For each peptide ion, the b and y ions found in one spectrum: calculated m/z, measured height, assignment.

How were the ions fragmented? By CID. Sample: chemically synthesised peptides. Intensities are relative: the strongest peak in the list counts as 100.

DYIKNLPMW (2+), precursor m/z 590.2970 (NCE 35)
<peaks>
	205.097 = 26 = y1
	279.098 = 30 = b2
	336.138 = 8 = y2
	392.182 = 17 = b3
	422.732 = 6 = b7++
	433.190 = 100 = y3
	451.252 = 6 = y7++
	488.252 = 3 = b8++
	520.277 = 2 = b4
	532.784 = 3 = y8++
	546.274 = 7 = y4
	634.320 = 4 = b5
	660.317 = 5 = y5
	747.404 = 87 = b6
	788.412 = 51 = y6
	844.456 = 8 = b7
	901.496 = 42 = y7
	975.497 = 66 = b8
</peaks>

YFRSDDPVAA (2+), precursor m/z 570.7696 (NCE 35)
<peaks>
	311.139 = 2 = b2
	357.213 = 9 = y4
	392.667 = 5 = b6++
	441.193 = 5 = b7++
	467.240 = 5 = b3
	472.240 = 5 = y5
	489.238 = 2 = y9++
	490.727 = 52 = b8++
	526.246 = 100 = b9++
	554.272 = 7 = b4
	669.299 = 2 = b5
	674.299 = 2 = y7
	784.326 = 13 = b6
	830.400 = 4 = y8
	881.379 = 2 = b7
	980.447 = 55 = b8
</peaks>

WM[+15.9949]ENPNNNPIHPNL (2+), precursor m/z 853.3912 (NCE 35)
<peaks>
	334.122 = 13 = b2
	343.198 = 26 = y3
	463.165 = 8 = b3
	480.257 = 14 = y4
	565.291 = 3 = y10++
	577.208 = 24 = b4
	593.341 = 3 = y5
	622.313 = 2 = y11++
	674.260 = 4 = b5
	682.296 = 3 = b11++
	686.834 = 2 = y12++
	690.393 = 95 = y6
	730.822 = 2 = b12++
	760.352 = 5 = y13++
	787.844 = 21 = b13++
	788.303 = 15 = b6
	804.436 = 33 = y7
	902.346 = 14 = b7
	918.479 = 12 = y8
	1016.389 = 34 = b8
	1032.522 = 6 = y9
	1113.442 = 3 = b9
	1129.575 = 100 = y10
	1226.526 = 16 = b10
	1243.618 = 23 = y11
	1363.585 = 48 = b11
	1372.660 = 30 = y12
</peaks>

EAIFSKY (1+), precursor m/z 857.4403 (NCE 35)
<peaks>
	310.176 = 32 = y2
	314.171 = 34 = b3
	397.208 = 54 = y3
	461.239 = 29 = b4
	544.277 = 86 = y4
	548.271 = 61 = b5
	657.361 = 36 = y5
	676.366 = 100 = b6
	728.398 = 25 = y6
</peaks>

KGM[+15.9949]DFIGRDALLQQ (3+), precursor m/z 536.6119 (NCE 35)
<peaks>
	275.135 = 3 = y2
	388.219 = 3 = y3
	554.266 = 4 = b10++
	610.808 = 12 = b11++
	667.350 = 25 = b12++
	731.380 = 100 = b13++
</peaks>

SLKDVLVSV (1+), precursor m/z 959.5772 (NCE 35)
<peaks>
	444.245 = 7 = b4
	543.314 = 14 = b5
	656.398 = 28 = b6
	755.466 = 100 = b7
	759.461 = 4 = y7
	842.498 = 35 = b8
</peaks>

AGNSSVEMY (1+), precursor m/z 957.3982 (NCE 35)
<peaks>
	313.122 = 4 = y2
	330.141 = 4 = b4
	417.173 = 4 = b5
	442.164 = 4 = y3
	516.241 = 20 = b6
	541.233 = 4 = y4
	628.265 = 43 = y5
	645.284 = 33 = b7
	715.297 = 6 = y6
	776.324 = 100 = b8
	829.340 = 4 = y7
	886.361 = 4 = y8
</peaks>

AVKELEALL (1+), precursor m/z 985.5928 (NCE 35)
<peaks>
	428.250 = 2 = b4
	541.334 = 5 = b5
	670.377 = 10 = b6
	741.414 = 22 = b7
	815.487 = 6 = y7
	854.498 = 100 = b8
	914.556 = 1 = y8
</peaks>

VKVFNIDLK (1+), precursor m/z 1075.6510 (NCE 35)
<peaks>
	327.239 = 3 = b3
	375.224 = 10 = y3
	474.307 = 17 = b4
	488.308 = 8 = y4
	588.350 = 7 = b5
	602.351 = 31 = y5
	701.434 = 57 = b6
	749.419 = 48 = y6
	816.461 = 100 = b7
	848.488 = 39 = y7
	929.545 = 89 = b8
	976.583 = 5 = y8
</peaks>

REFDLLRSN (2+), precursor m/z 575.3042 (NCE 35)
<peaks>
	465.761 = 27 = b7++
	489.278 = 4 = y4
	509.277 = 15 = b8++
	548.246 = 100 = b4
	602.362 = 65 = y5
	661.330 = 12 = b5
	774.414 = 12 = b6
	864.457 = 8 = y7
	993.500 = 8 = y8
</peaks>

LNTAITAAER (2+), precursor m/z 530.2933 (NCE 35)
<peaks>
	175.119 = 9 = y1
	228.134 = 31 = b2
	274.145 = 3 = y5++
	304.162 = 13 = y2
	329.182 = 19 = b3
	330.687 = 3 = y6++
	375.199 = 25 = y3
	400.219 = 28 = b4
	416.730 = 7 = y8++
	446.236 = 27 = y4
	473.751 = 8 = y9++
	513.303 = 44 = b5
	547.283 = 100 = y5
	614.351 = 11 = b6
	660.367 = 87 = y6
	685.388 = 10 = b7
	731.405 = 43 = y7
	756.425 = 5 = b8
	832.452 = 76 = y8
	885.468 = 6 = b9
	946.495 = 4 = y9
</peaks>

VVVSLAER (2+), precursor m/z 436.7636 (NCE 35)
<peaks>
	175.119 = 4 = y1
	199.144 = 40 = b2
	244.645 = 22 = y4++
	298.213 = 12 = b3
	304.162 = 4 = y2
	337.695 = 10 = y6++
	375.199 = 19 = y3
	385.245 = 4 = b4
	387.229 = 2 = y7++
	488.283 = 6 = y4
	498.329 = 8 = b5
	569.366 = 2 = b6
	575.315 = 29 = y5
	674.383 = 100 = y6
	698.408 = 2 = b7
	773.452 = 2 = y7
</peaks>

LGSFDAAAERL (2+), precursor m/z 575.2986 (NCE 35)
<peaks>
	171.113 = 2 = b2
	258.145 = 7 = b3
	288.203 = 17 = y2
	373.196 = 2 = y7++
	405.213 = 6 = b4
	417.246 = 31 = y3
	446.730 = 2 = y8++
	488.283 = 72 = y4
	490.246 = 14 = y9++
	509.751 = 100 = b10++
	518.757 = 14 = y10++
	520.240 = 29 = b5
	559.320 = 79 = y5
	591.277 = 9 = b6
	630.357 = 68 = y6
	662.314 = 16 = b7
	733.352 = 9 = b8
	745.384 = 67 = y7
	862.394 = 10 = b9
	892.452 = 22 = y8
	979.484 = 18 = y9
	1018.495 = 3 = b10
	1036.506 = 12 = y10
</peaks>

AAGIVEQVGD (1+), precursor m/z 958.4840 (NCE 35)
<peaks>
	313.187 = 1 = b4
	412.255 = 4 = b5
	418.193 = 1 = y4
	541.298 = 5 = b6
	547.236 = 6 = y5
	646.304 = 5 = y6
	669.357 = 25 = b7
	768.425 = 100 = b8
	816.410 = 6 = y8
	825.446 = 35 = b9
</peaks>